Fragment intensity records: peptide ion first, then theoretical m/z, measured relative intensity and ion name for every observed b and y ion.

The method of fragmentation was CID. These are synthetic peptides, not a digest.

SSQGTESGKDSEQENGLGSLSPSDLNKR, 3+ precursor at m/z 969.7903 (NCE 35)
- ion 303.214: 20 y2
- ion 360.151: 10 b4
- ion 366.704: 20 y6 2+
- ion 415.230: 60 y7 2+
- ion 417.257: 20 y3
- ion 458.746: 50 y8 2+
- ion 461.199: 20 b5
- ion 515.288: 40 y9 2+
- ion 530.341: 300 y4
- ion 532.728: 20 b11 2+
- ion 558.804: 50 y10 2+
- ion 587.315: 140 y11 2+
- ion 590.242: 30 b6
- ion 597.249: 20 b12 2+
- ion 643.857: 100 y12 2+
- ion 645.368: 100 y5
- ion 661.279: 20 b13 2+
- ion 672.367: 100 y13 2+
- ion 677.274: 40 b7
- ion 725.800: 50 b14 2+
- ion 729.389: 190 y14 2+
- ion 732.400: 100 y6
- ion 734.295: 40 b8
- ion 782.822: 60 b15 2+
- ion 793.910: 70 y15 2+
- ion 811.332: 300 b16 2+
- ion 829.453: 999 y7
- ion 857.940: 70 y16 2+
- ion 862.390: 80 b9
- ion 867.874: 60 b17 2+
- ion 896.385: 100 b18 2+
- ion 916.485: 979 y8
- ion 922.461: 100 y17 2+
- ion 939.901: 140 b19 2+
- ion 977.417: 60 b10
- ion 996.443: 60 b20 2+
- ion 1023.490: 230 y19 2+
- ion 1029.569: 270 y9
- ion 1039.959: 60 b21 2+
- ion 1064.449: 50 b11
- ion 1087.538: 70 y20 2+
- ion 1088.485: 70 b22 2+
- ion 1116.049: 100 y21 2+
- ion 1116.601: 400 y10
- ion 1132.001: 50 b23 2+
- ion 1159.565: 450 y22 2+
- ion 1173.622: 639 y11
- ion 1189.515: 140 b24 2+
- ion 1193.492: 110 b12
- ion 1224.086: 210 y23 2+
- ion 1246.057: 20 b25 2+
- ion 1274.610: 60 y24 2+
- ion 1286.706: 110 y12
- ion 1303.078: 490 b26 2+
- ion 1321.550: 70 b13
- ion 1343.728: 60 y13
- ion 1367.150: 40 y26 2+
- ion 1410.666: 10 y27 2+
- ion 1450.593: 110 b14
- ion 1457.771: 40 y14
- ion 1564.636: 60 b15
- ion 1621.657: 20 b16
- ion 1734.741: 60 b17
- ion 1791.763: 20 b18
- ion 1930.947: 10 y18
- ion 1991.879: 20 b20

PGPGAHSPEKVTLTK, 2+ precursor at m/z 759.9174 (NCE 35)
- ion 248.160: 83 y2
- ion 302.646: 21 b7 2+
- ion 309.156: 42 b4
- ion 351.172: 42 b8 2+
- ion 361.245: 104 y3
- ion 380.193: 229 b5
- ion 409.753: 42 y7 2+
- ion 415.693: 83 b9 2+
- ion 458.279: 146 y8 2+
- ion 462.292: 187 y4
- ion 479.741: 62 b10 2+
- ion 501.795: 42 y9 2+
- ion 517.252: 395 b6
- ion 529.275: 83 b11 2+
- ion 561.361: 208 y5
- ion 570.325: 270 y10 2+
- ion 579.799: 146 b12 2+
- ion 604.284: 416 b7
- ion 605.843: 83 y11 2+
- ion 634.354: 83 y12 2+
- ion 636.341: 375 b13 2+
- ion 682.880: 999 y13 2+
- ion 686.865: 437 b14 2+
- ion 689.456: 187 y6
- ion 701.337: 42 b8
- ion 711.391: 375 y14 2+
- ion 830.379: 125 b9
- ion 915.551: 562 y8
- ion 958.474: 166 b10
- ion 1002.583: 645 y9
- ion 1057.542: 187 b11
- ion 1139.642: 437 y10
- ion 1158.590: 146 b12
- ion 1210.679: 62 y11
- ion 1271.674: 270 b13
- ion 1372.722: 83 b14

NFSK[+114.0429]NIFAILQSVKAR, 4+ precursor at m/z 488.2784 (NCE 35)
- ion 175.119: 10 y1
- ion 230.142: 10 y6 3+
- ion 246.156: 10 y2
- ion 262.119: 120 b2
- ion 305.531: 20 y8 3+
- ion 329.210: 30 y9 3+
- ion 344.709: 40 y6 2+
- ion 353.169: 20 b5 2+
- ion 374.251: 20 y3
- ion 378.233: 250 y10 3+
- ion 401.251: 280 y7 2+
- ion 409.711: 220 b6 2+
- ion 415.927: 40 y11 3+
- ion 453.942: 20 y12 3+
- ion 457.793: 270 y8 2+
- ion 473.319: 30 y4
- ion 493.311: 40 y9 2+
- ion 518.764: 80 b8 2+
- ion 534.654: 60 y13 3+
- ion 560.352: 70 y5
- ion 563.665: 999 y14 3+
- ion 566.846: 629 y10 2+
- ion 575.306: 40 b9 2+
- ion 591.289: 10 b4
- ion 612.688: 60 y15 3+
- ion 623.388: 20 y11 2+
- ion 631.848: 20 b10 2+
- ion 680.409: 20 y12 2+
- ion 688.410: 70 y6
- ion 705.331: 40 b5
- ion 801.494: 60 y7
- ion 818.416: 50 b6

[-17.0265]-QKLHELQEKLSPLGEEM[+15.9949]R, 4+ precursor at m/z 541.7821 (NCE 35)
- ion 175.119: 20 y1
- ion 240.134: 20 b2
- ion 290.623: 20 y4 2+
- ion 310.164: 40 b5 2+
- ion 319.134: 90 y5 2+
- ion 322.154: 90 y2
- ion 353.218: 20 b3
- ion 366.706: 40 b6 2+
- ion 424.203: 70 y7 2+
- ion 430.735: 30 b7 2+
- ion 439.910: 10 b11 3+
- ion 451.197: 280 y3
- ion 467.719: 30 y8 2+
- ion 472.261: 519 b12 3+
- ion 478.242: 20 y12 3+
- ion 490.277: 30 b4
- ion 495.256: 90 b8 2+
- ion 509.956: 999 b13 3+
- ion 515.936: 40 y13 3+
- ion 524.261: 50 y9 2+
- ion 528.963: 240 b14 3+
- ion 559.304: 10 b9 2+
- ion 571.977: 260 b15 3+
- ion 580.240: 140 y4
- ion 604.637: 20 y15 3+
- ion 614.991: 70 b16 3+
- ion 615.846: 60 b10 2+
- ion 619.320: 110 b5
- ion 637.261: 909 y5
- ion 642.331: 30 y16 3+
- ion 652.829: 30 y11 2+
- ion 659.362: 150 b11 2+
- ion 685.030: 50 y17 3+
- ion 707.888: 150 b12 2+
- ion 716.859: 20 y12 2+
- ion 732.404: 20 b6
- ion 750.345: 60 y6
- ion 764.430: 549 b13 2+
- ion 773.401: 10 y13 2+
- ion 792.941: 200 b14 2+
- ion 857.462: 80 b15 2+
- ion 860.462: 10 b7
- ion 989.505: 10 b8

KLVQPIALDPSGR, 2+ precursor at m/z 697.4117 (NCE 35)
- ion 242.186: 20 b2
- ion 319.172: 10 y3
- ion 341.255: 50 b3
- ion 416.225: 999 y4
- ion 463.259: 40 y9 2+
- ion 469.313: 40 b4
- ion 527.288: 20 y10 2+
- ion 531.252: 40 y5
- ion 566.366: 100 b5
- ion 633.364: 90 y12 2+
- ion 644.336: 60 y6
- ion 679.450: 200 b6
- ion 715.373: 60 y7
- ion 750.487: 20 b7
- ion 828.457: 30 y8
- ion 863.571: 40 b8
- ion 925.510: 559 y9
- ion 978.598: 949 b9
- ion 1053.569: 100 y10
- ion 1152.637: 100 y11
- ion 1265.721: 70 y12

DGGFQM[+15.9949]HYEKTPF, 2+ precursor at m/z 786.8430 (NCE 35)
- ion 263.139: 889 y2
- ion 364.187: 240 y3
- ion 377.146: 20 b4
- ion 461.227: 10 y7 2+
- ion 492.282: 110 y4
- ion 505.204: 20 b5
- ion 541.206: 30 b9 2+
- ion 598.774: 140 y9 2+
- ion 605.253: 110 b10 2+
- ion 621.324: 80 y5
- ion 652.240: 40 b6
- ion 655.777: 999 b11 2+
- ion 672.308: 120 y10 2+
- ion 700.819: 50 y11 2+
- ion 704.304: 270 b12 2+
- ion 729.330: 709 y12 2+
- ion 789.298: 10 b7
- ion 921.446: 70 y7
- ion 952.362: 170 b8
- ion 1068.482: 50 y8
- ion 1081.404: 320 b9
- ion 1196.541: 60 y9
- ion 1209.499: 559 b10
- ion 1310.547: 549 b11

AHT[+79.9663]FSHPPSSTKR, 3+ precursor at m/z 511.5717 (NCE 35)
- ion 175.119: 70 y1
- ion 209.103: 160 b2
- ion 338.193: 110 y6 2+
- ion 381.142: 70 b6 2+
- ion 386.719: 999 y7 2+
- ion 390.117: 50 b3
- ion 404.262: 20 y3
- ion 429.668: 40 b7 2+
- ion 455.249: 160 y8 2+
- ion 491.294: 140 y4
- ion 498.765: 110 y9 2+
- ion 537.186: 20 b4
- ion 572.299: 150 y10 2+
- ion 578.326: 50 y5
- ion 624.218: 20 b5
- ion 662.806: 270 y11 2+
- ion 675.378: 210 y6
- ion 679.798: 100 b12 2+
- ion 731.335: 20 y12 2+
- ion 761.277: 130 b6
- ion 772.431: 140 y7

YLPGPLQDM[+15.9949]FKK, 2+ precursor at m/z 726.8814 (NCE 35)
- ion 511.771: 30 y8 2+
- ion 540.281: 10 y9 2+
- ion 569.312: 20 y4
- ion 588.808: 999 y10 2+
- ion 645.350: 20 y11 2+
- ion 1022.534: 20 y8
- ion 1031.487: 10 b9
- ion 1079.555: 10 y9
- ion 1176.608: 60 y10

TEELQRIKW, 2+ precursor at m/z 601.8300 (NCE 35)
- ion 205.097: 90 y1
- ion 231.098: 330 b2
- ion 333.192: 240 y2
- ion 360.140: 270 b3
- ion 379.196: 60 b6 2+
- ion 422.264: 60 y6 2+
- ion 435.738: 30 b7 2+
- ion 446.276: 70 y3
- ion 473.224: 130 b4
- ion 486.785: 410 y7 2+
- ion 499.785: 220 b8 2+
- ion 551.306: 80 y8 2+
- ion 730.436: 340 y5
- ion 757.384: 330 b6
- ion 843.520: 300 y6
- ion 870.468: 999 b7
- ion 972.562: 300 y7
- ion 998.563: 350 b8

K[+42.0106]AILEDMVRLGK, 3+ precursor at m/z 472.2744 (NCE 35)
- ion 242.150: 140 b2
- ion 317.218: 20 y3
- ion 352.218: 180 y6 2+
- ion 355.234: 170 b3
- ion 409.731: 90 y7 2+
- ion 530.795: 370 y9 2+
- ion 549.802: 10 b9 2+
- ion 572.388: 50 y5
- ion 587.337: 999 y10 2+
- ion 597.361: 30 b5
- ion 622.855: 270 y11 2+
- ion 634.855: 20 b11 2+
- ion 703.428: 30 y6
- ion 712.388: 70 b6
- ion 818.455: 30 y7
- ion 947.498: 20 y8

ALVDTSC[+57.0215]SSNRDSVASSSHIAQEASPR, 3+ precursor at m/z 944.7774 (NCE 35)
- ion 272.172: 20 y2
- ion 359.204: 70 y3
- ion 399.224: 30 b4
- ion 430.241: 170 y4
- ion 500.271: 30 b5
- ion 504.765: 100 y9 2+
- ion 548.281: 30 y10 2+
- ion 559.283: 100 y5
- ion 587.304: 30 b6
- ion 591.797: 70 y11 2+
- ion 635.313: 100 y12 2+
- ion 653.788: 40 b12 2+
- ion 670.831: 110 y13 2+
- ion 687.342: 180 y6
- ion 697.304: 50 b13 2+
- ion 720.365: 40 y14 2+
- ion 746.838: 30 b14 2+
- ion 747.334: 20 b7
- ion 758.379: 999 y7
- ion 763.882: 210 y15 2+
- ion 782.357: 80 b15 2+
- ion 821.395: 40 y16 2+
- ion 825.873: 30 b16 2+
- ion 869.389: 40 b17 2+
- ion 871.463: 460 y8
- ion 899.446: 30 y17 2+
- ion 912.905: 170 b18 2+
- ion 921.398: 50 b9
- ion 956.467: 30 y18 2+
- ion 981.435: 450 b19 2+
- ion 999.983: 30 y19 2+
- ion 1008.522: 250 y9
- ion 1035.441: 10 b10
- ion 1037.977: 609 b20 2+
- ion 1043.499: 130 y20 2+
- ion 1073.495: 280 b21 2+
- ion 1095.554: 170 y10
- ion 1123.514: 140 y21 2+
- ion 1137.524: 140 b22 2+
- ion 1167.030: 290 y22 2+
- ion 1182.586: 190 y11
- ion 1191.542: 40 b11
- ion 1202.046: 310 b23 2+
- ion 1217.554: 130 y23 2+
- ion 1237.564: 260 b24 2+
- ion 1269.618: 170 y12
- ion 1275.068: 549 y24 2+
- ion 1281.080: 170 b25 2+
- ion 1306.569: 190 b12
- ion 1324.602: 210 y25 2+
- ion 1340.655: 100 y13
- ion 1393.601: 40 b13
- ion 1439.724: 20 y14
- ion 1492.670: 100 b14
- ion 1526.756: 10 y15
- ion 1563.707: 90 b15
- ion 1650.739: 50 b16
- ion 1737.771: 30 b17
- ion 1824.803: 40 b18

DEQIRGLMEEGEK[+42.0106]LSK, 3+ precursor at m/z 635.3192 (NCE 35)
- ion 234.145: 170 y2
- ion 245.077: 60 b2
- ion 259.171: 20 y4 2+
- ion 347.229: 110 y3
- ion 352.203: 80 y6 2+
- ion 373.135: 100 b3
- ion 406.717: 120 b7 2+
- ion 416.724: 100 y7 2+
- ion 472.237: 350 b8 2+
- ion 481.245: 170 y8 2+
- ion 486.219: 70 b4
- ion 517.334: 190 y4
- ion 536.758: 220 b9 2+
- ion 546.766: 340 y9 2+
- ion 601.280: 919 b10 2+
- ion 603.308: 150 y10 2+
- ion 629.790: 110 b11 2+
- ion 631.818: 20 y11 2+
- ion 642.321: 90 b5
- ion 646.377: 240 y5
- ion 694.312: 120 b12 2+
- ion 699.342: 80 b6
- ion 703.398: 629 y6
- ion 709.869: 160 y12 2+
- ion 766.411: 380 y13 2+
- ion 779.364: 380 b13 2+
- ion 812.426: 300 b7
- ion 830.440: 549 y14 2+
- ion 832.441: 390 y7
- ion 835.906: 999 b14 2+
- ion 879.422: 450 b15 2+
- ion 943.467: 270 b8
- ion 961.484: 240 y8
- ion 1072.509: 90 b9
- ion 1092.524: 150 y9
- ion 1201.552: 20 b10
- ion 1258.573: 10 b11

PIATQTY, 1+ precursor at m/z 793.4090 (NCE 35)
- ion 282.181: 224 b3
- ion 283.129: 122 y2
- ion 383.229: 306 b4
- ion 411.187: 102 y3
- ion 511.287: 999 b5
- ion 512.235: 224 y4
- ion 583.272: 184 y5
- ion 612.335: 856 b6
- ion 696.356: 41 y6

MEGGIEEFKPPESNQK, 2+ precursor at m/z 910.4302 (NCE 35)
- ion 375.133: 10 b4
- ion 476.246: 50 y4
- ion 488.217: 20 b5
- ion 605.289: 20 y5
- ion 617.260: 30 b6
- ion 666.825: 30 y11 2+
- ion 672.811: 20 b12 2+
- ion 702.342: 50 y6
- ion 723.367: 10 y12 2+
- ion 746.303: 70 b7
- ion 751.878: 30 y13 2+
- ion 780.389: 260 y14 2+
- ion 799.394: 999 y7
- ion 837.377: 20 b15 2+
- ion 844.910: 40 y15 2+
- ion 893.371: 190 b8
- ion 927.489: 130 y8
- ion 1021.466: 160 b9
- ion 1074.558: 150 y9
- ion 1118.519: 20 b10
- ion 1203.600: 100 y10
- ion 1332.643: 100 y11
- ion 1344.614: 60 b12
- ion 1431.646: 20 b13
- ion 1545.689: 20 b14